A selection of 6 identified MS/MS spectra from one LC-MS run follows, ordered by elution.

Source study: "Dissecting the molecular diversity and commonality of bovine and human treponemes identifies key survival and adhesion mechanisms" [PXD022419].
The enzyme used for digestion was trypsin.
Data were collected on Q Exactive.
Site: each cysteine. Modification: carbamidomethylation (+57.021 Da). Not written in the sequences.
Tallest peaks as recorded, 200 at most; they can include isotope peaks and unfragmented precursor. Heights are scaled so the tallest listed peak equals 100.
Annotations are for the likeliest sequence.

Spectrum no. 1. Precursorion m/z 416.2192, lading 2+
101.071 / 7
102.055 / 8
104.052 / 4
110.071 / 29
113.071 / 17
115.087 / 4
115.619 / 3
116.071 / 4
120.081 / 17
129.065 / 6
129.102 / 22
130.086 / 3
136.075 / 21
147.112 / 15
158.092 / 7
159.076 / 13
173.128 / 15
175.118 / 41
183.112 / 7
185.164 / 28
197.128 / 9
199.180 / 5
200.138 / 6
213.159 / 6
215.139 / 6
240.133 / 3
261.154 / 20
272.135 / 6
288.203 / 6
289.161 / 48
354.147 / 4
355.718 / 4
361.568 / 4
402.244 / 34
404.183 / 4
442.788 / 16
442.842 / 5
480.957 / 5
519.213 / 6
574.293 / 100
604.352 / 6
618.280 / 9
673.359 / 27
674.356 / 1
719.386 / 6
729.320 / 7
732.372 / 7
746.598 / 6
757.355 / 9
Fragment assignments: {"175.118": "y1 +R", "288.203": "y2 +L", "402.244": "y3 +N", "574.293": "y5 +GD", "673.359": "y6 +V", "159.076": "b2 +GT", "158.092": "y1-NH3", "240.133": "b3-H2O"}
Interpretation: GTVGDNLR (98%)
From protein: ABC transporter ATP-binding protein/permease (HMPREF9195_02273, A0AA87NPU2)

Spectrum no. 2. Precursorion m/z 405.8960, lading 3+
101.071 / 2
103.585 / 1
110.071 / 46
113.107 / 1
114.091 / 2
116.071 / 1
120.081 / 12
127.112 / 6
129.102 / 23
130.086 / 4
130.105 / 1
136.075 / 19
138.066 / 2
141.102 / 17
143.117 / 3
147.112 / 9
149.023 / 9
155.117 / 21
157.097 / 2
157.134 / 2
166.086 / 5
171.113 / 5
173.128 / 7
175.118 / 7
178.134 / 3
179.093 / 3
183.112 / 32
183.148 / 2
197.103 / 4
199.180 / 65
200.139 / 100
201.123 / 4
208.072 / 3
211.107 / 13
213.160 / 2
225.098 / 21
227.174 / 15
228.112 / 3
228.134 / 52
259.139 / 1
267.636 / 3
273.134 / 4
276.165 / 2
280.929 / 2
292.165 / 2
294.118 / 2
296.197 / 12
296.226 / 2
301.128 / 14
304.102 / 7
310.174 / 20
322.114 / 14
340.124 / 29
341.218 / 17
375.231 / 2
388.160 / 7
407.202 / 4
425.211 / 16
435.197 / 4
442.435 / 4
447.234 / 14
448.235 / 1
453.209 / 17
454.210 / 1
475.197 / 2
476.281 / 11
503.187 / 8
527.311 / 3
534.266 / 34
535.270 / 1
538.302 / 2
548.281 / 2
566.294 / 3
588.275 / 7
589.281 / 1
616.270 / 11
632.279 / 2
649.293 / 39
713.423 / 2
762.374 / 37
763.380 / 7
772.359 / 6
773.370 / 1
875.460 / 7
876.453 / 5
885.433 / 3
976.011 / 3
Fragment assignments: {"147.112": "y1 +K", "310.174": "y2 +Y", "447.234": "y3 +H", "534.266": "y4 +S", "267.636": "y4^2", "649.293": "y5 +D", "762.374": "y6 +I", "875.460": "y7 +I", "227.174": "b2 +IL", "341.218": "b3 +N", "129.102": "y1-H2O", "130.086": "y1-NH3", "292.165": "y2-H2O", "199.180": "a2", "322.114": "internal DSH-H2O", "340.124": "internal DSH", "388.160": "internal SHY", "453.209": "internal IDSH", "503.187": "internal DSHY", "110.071": "H immonium", "136.075": "Y immonium", "130.105": "y1-H2O iso1", "448.235": "y3 iso1", "454.210": "internal IDSH iso1", "535.270": "y4 iso1", "763.380": "y6 iso1"}
Interpretation: ILNIIDSHYK (99%)
From protein: WecB/TagA/CpsF family glycosyl transferase (HMPREF9195_00597, A0AA87NUQ0)

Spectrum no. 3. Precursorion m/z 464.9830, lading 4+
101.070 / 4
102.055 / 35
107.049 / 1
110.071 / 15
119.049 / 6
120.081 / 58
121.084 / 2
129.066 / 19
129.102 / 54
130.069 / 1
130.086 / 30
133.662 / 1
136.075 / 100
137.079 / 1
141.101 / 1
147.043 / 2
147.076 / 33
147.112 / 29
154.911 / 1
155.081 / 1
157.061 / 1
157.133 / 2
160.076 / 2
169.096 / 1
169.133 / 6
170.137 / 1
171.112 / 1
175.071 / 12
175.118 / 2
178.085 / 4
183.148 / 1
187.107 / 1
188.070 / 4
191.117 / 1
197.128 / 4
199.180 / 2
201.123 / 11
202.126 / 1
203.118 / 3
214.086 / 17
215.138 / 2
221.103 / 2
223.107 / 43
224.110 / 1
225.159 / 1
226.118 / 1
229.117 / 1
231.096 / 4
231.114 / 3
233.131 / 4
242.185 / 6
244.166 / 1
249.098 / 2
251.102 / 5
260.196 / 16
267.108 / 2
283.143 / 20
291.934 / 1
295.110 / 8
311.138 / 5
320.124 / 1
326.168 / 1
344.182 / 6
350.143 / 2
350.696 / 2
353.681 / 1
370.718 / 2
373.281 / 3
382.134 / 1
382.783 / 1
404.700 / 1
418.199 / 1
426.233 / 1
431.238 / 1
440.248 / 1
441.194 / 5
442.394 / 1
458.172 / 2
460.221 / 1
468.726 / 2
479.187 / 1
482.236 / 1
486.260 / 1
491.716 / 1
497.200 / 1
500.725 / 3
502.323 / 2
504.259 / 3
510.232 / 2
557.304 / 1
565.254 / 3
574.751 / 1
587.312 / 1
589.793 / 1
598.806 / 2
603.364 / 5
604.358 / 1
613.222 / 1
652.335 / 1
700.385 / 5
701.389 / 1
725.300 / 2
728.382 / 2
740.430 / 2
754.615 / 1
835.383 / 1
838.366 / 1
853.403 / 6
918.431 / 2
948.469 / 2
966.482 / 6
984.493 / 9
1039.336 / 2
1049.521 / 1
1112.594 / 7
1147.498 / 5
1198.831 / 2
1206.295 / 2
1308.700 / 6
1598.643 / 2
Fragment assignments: {"147.112": "y1 +K", "260.196": "y2 +L", "373.281": "y3 +L", "502.323": "y4 +E", "740.430": "y6 +HT", "370.718": "y6^2", "984.493": "y8 +DE", "1112.594": "y9 +K", "175.071": "b2 +SS", "129.102": "y1-H2O", "130.086": "y1-NH3", "242.185": "y2-H2O", "426.233": "y7-H2O^2", "966.482": "y8-H2O", "157.061": "b2-H2O", "320.124": "b3-H2O", "147.076": "a2", "223.107": "internal SY-CO", "231.096": "internal TE", "249.098": "internal EH-H2O", "251.102": "internal SY", "267.108": "internal EH", "283.143": "internal YF-CO", "295.110": "internal FM[+15.9949]", "311.138": "internal YF", "326.168": "internal TEL-H2O", "344.182": "internal TEL", "382.134": "internal DEH", "458.172": "internal YFM[+15.9949]", "497.200": "internal EHTE", "510.232": "internal KDEH", "102.055": "E immonium", "110.071": "H immonium", "120.081": "F immonium", "136.075": "Y immonium", "121.084": "F immonium iso1", "137.079": "Y immonium iso1", "224.110": "internal SY-CO iso1"}
Interpretation: SSYFM[+15.9949]LKDEHTELLK (99%)
From protein: Benzoyl-CoA reductase, subunit C (HMPREF9195_01437, A0AA87NRR8)

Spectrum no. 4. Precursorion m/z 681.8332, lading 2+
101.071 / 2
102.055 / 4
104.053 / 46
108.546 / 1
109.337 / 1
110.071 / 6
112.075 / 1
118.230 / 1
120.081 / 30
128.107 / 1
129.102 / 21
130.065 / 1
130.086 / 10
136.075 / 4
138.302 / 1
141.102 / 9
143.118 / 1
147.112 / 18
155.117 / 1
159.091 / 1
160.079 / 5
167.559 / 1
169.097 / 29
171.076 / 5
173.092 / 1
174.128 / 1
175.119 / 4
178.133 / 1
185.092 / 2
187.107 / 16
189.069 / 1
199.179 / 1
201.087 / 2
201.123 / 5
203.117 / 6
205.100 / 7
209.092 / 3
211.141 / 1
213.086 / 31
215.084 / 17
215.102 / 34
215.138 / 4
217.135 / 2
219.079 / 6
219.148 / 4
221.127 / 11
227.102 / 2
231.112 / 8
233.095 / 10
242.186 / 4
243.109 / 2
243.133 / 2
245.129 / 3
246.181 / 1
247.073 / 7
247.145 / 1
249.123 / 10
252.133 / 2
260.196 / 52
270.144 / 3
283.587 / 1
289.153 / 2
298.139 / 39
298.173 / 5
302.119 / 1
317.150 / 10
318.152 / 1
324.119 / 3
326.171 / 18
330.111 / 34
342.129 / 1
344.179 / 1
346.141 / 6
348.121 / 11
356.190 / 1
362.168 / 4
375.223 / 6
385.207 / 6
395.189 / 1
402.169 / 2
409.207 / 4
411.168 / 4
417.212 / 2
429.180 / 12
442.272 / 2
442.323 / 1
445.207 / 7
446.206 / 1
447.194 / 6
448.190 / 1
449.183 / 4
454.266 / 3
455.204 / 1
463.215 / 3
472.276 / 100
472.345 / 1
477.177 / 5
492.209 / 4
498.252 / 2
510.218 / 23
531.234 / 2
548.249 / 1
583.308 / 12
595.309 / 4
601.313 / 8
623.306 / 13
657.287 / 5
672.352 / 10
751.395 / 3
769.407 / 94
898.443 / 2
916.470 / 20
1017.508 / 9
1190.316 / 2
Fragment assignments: {"147.112": "y1 +K", "260.196": "y2 +I", "375.223": "y3 +D", "472.276": "y4 +P", "601.313": "y5 +E", "672.352": "y6 +A", "769.407": "y7 +P", "385.207": "y7^2", "916.470": "y8 +F", "215.102": "b2 +VD", "346.141": "b3 +M", "447.194": "b4 +T", "129.102": "y1-H2O", "130.086": "y1-NH3", "242.186": "y2-H2O", "454.266": "y4-H2O", "583.308": "y5-H2O", "751.395": "y7-H2O", "429.180": "b4-H2O", "187.107": "a2", "141.102": "internal PA-CO", "169.097": "internal PA", "173.092": "internal AE-CO", "185.092": "internal PD-CO", "201.087": "internal AE", "205.100": "internal MT-CO", "209.092": "internal EP-H2O", "213.086": "internal PD", "215.084": "internal MT-H2O", "219.079": "internal DM-CO", "221.127": "internal TF-CO", "227.102": "internal EP", "231.112": "internal TF-H2O", "233.095": "internal MT", "245.129": "internal FP", "247.073": "internal DM", "249.123": "internal TF", "298.139": "internal PAE", "324.119": "internal EPD-H2O", "326.171": "internal PDI", "330.111": "internal DMT-H2O", "342.129": "internal EPD", "348.121": "internal DMT", "395.189": "internal PAEP", "417.212": "internal TFPA", "445.207": "internal FPAE", "510.218": "internal PAEPD", "623.306": "internal PAEPDI", "102.055": "E immonium", "104.053": "M immonium", "120.081": "F immonium", "446.206": "internal FPAE iso1"}
Interpretation: VDMTFPAEPDIK (99%)
From protein: Efflux transporter, RND family, MFP subunit (HMPREF9195_01036, A0AA87NSP7)

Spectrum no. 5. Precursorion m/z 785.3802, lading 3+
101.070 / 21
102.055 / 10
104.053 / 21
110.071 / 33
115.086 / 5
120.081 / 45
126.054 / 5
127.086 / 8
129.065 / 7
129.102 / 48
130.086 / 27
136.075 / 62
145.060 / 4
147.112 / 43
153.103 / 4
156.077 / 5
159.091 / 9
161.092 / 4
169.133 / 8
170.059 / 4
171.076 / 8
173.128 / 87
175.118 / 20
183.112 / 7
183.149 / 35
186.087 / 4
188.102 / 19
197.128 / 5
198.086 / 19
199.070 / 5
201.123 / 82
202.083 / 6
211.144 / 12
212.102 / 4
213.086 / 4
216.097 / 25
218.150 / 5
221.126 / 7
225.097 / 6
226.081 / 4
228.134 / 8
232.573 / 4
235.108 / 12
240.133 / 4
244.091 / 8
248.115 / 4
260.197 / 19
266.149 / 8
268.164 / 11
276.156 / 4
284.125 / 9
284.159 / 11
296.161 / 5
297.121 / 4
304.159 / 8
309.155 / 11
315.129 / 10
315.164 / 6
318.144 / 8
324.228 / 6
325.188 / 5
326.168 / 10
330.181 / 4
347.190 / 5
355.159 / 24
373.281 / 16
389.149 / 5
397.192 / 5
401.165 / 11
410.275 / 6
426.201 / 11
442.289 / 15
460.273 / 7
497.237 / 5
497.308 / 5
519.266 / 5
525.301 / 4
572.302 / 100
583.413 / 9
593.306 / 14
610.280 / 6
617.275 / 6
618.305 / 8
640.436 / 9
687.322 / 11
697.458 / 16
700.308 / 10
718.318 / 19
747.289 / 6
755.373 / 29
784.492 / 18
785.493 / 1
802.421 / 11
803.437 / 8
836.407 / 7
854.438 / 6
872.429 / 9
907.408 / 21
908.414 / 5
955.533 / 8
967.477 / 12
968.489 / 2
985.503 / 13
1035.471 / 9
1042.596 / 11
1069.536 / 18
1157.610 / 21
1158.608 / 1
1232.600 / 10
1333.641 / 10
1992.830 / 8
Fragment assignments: {"175.118": "y1 +R", "755.373": "y6", "854.438": "y7 +V", "1069.536": "y9 +NT", "1232.600": "y10 +Y", "1333.641": "y11 +T", "216.097": "b2 +NT", "315.164": "b3 +V", "198.086": "b2-H2O", "199.070": "b2-NH3", "872.429": "b9-H2O", "188.102": "a2", "202.083": "internal SGG", "102.055": "E immonium", "104.053": "M immonium", "110.071": "H immonium", "120.081": "F immonium", "136.075": "Y immonium"}
Interpretation: NTVNLSGGFMTYNTVHNELSR (90%)
From protein: Rhodanese domain-containing protein (HMPREF9195_01707, A0AA87NT87)
Probably co-isolated: ISTFLQHSAPIDSGNSGGPLLIK/3 at m/z 784.76, with y1 147.112, b2 201.123, y2 260.197, y3 373.281, y5 583.413, y6 640.436, y7 697.458, y8 784.492, b9 985.503, y12 1157.610

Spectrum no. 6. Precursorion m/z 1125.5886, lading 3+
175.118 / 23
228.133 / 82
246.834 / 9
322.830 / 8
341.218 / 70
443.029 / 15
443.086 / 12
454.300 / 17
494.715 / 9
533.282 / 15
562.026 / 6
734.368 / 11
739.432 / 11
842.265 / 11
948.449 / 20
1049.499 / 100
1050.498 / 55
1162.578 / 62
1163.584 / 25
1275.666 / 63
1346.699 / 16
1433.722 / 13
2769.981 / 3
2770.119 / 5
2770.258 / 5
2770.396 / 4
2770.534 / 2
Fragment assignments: {"175.118": "y1 +R", "533.282": "y4 +NML", "948.449": "y8", "1049.499": "y9 +T", "1162.578": "y10 +I", "1275.666": "y11 +L", "1346.699": "y12 +A", "1433.722": "y13 +S", "228.133": "b2 +LN", "341.218": "b3 +L", "454.300": "b4 +L", "739.432": "b7 +VEG", "1050.498": "y9 iso1", "1163.584": "y10 iso1"}
Interpretation: LNLLVEGITTQSENITQSSALITNTAENMLR (90%)
From protein: Methyl-accepting chemotaxis protein (HMPREF9195_01046, A0AA87TF93)